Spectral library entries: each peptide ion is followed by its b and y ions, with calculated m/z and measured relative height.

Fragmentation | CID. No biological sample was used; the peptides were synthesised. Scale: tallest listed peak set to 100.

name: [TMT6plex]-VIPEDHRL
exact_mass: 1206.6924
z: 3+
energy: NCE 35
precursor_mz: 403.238
ProductMz	Int.	ion
132.102	3	y1
213.135	30	y3²⁺
288.203	11	y2
329.239	20	b1
383.696	64	y6²⁺
425.262	31	y3
440.238	2	y7²⁺
442.323	100	b2
460.756	5	b6²⁺
538.806	8	b7²⁺
539.375	12	b3
540.289	41	y4
668.418	22	b4
669.331	18	y5
766.384	5	y6
783.445	9	b5

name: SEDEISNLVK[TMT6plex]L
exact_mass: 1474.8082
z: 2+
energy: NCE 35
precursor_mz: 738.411
ProductMz	Int.	ion
332.109	2	b3
461.151	6	b4
489.360	75	y2
508.339	2	y7²⁺
572.861	3	y8²⁺
574.235	14	b5
588.428	48	y3
630.374	5	y9²⁺
661.268	5	b6
672.864	100	b10²⁺
694.895	9	y10²⁺
701.512	14	y4
775.310	4	b7
815.555	10	y5
888.395	19	b8
902.587	37	y6
987.463	30	b9
1015.671	6	y7

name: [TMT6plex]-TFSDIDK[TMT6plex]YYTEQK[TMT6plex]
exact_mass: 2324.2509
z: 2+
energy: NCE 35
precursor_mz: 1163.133
ProductMz	Int.	ion
331.218	1	b1
376.276	8	y1
478.286	4	b2
504.334	19	y2
565.318	6	b3
633.377	11	y3
680.345	54	b4
709.408	68	y7²⁺
714.892	2	b8²⁺
734.425	21	y4
766.922	6	y8²⁺
793.429	8	b5
796.424	4	b9²⁺
823.464	66	y9²⁺
880.977	7	y10²⁺
897.488	24	y5
908.456	100	b6
911.469	8	b11²⁺
924.493	2	y11²⁺
975.498	14	b12²⁺
998.027	20	y12²⁺
1060.551	25	y6
1265.714	14	b7
1417.809	91	y7
1428.777	15	b8
1532.836	13	y8
1591.841	15	b9
1645.920	27	y9
1692.889	5	b10
1760.947	4	y10
1821.931	14	b11
1847.979	7	y11
1949.990	9	b12
1995.047	2	y12

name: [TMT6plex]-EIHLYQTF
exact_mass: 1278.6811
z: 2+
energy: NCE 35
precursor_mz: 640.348
ProductMz	Int.	ion
267.134	3	y2
359.213	6	b1
361.724	15	b4²⁺
395.193	4	y3
443.255	24	b5²⁺
472.297	6	b2
507.285	100	b6²⁺
557.808	49	b7²⁺
558.256	55	y4
609.356	23	b3
671.340	2	y5
722.440	33	b4
808.399	3	y6
885.503	35	b5
921.483	3	y7
1013.562	5	b6

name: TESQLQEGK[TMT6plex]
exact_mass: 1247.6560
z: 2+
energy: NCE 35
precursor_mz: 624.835
ProductMz	Int.	ion
231.098	7	b2
318.130	3	b3
345.703	1	y4²⁺
376.276	26	y1
402.245	5	y5²⁺
433.297	100	y2
446.188	12	b4
466.274	8	y6²⁺
509.790	66	y7²⁺
559.272	39	b5
562.340	88	y3
574.311	3	y8²⁺
687.331	22	b6
690.398	98	y4
803.482	43	y5
816.373	33	b7
873.395	7	b8
931.541	5	y6
1018.573	11	y7

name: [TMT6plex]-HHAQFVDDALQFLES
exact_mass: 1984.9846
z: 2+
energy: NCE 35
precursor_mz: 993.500
ProductMz	Int.	ion
367.229	2	b1
504.288	3	b2
532.777	4	b7²⁺
575.325	5	b3
590.291	18	b8²⁺
623.304	2	y5
625.809	25	b9²⁺
682.351	21	b10²⁺
703.384	6	b4
736.388	3	y6
746.381	90	b11²⁺
807.425	2	y7
819.915	100	b12²⁺
850.452	7	b5
876.457	41	b13²⁺
922.452	2	y8
940.978	77	b14²⁺
949.521	13	b6
1064.547	13	b7
1179.574	15	b8
1250.612	8	b9
1363.696	15	b10
1482.711	1	y13
1491.754	5	b11

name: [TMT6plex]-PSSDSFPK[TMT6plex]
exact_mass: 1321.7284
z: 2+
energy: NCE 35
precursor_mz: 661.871
ProductMz	Int.	ion
376.276	11	y1
414.255	6	b2
455.248	2	y6²⁺
473.328	77	y2
501.287	6	b3
616.314	100	b4
620.397	13	y3
703.346	14	b5
707.429	75	y4
822.456	20	y5
850.414	33	b6
909.488	7	y6
947.467	3	b7
996.520	4	y7

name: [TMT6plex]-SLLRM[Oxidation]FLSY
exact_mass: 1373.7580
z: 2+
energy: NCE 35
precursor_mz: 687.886
ProductMz	Int.	ion
269.113	16	y2
317.202	11	b1
350.239	18	b4²⁺
423.757	9	b5²⁺
430.286	16	b2
497.291	24	b6²⁺
543.370	20	b3
553.833	87	b7²⁺
597.349	100	b8²⁺
676.301	2	y5
699.471	13	b4
832.402	9	y6
945.486	9	y7
993.575	7	b6
1058.570	11	y8
1106.659	16	b7
1193.691	4	b8

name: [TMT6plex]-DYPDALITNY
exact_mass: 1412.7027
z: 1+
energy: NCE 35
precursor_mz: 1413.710
ProductMz	Int.	ion
508.260	23	b2
510.256	3	y4
605.313	5	b3
623.340	3	y5
720.340	100	b4
791.377	42	b5
904.461	72	b6
906.457	11	y8
1017.545	58	b7
1069.520	8	y9
1118.593	14	b8
1232.636	18	b9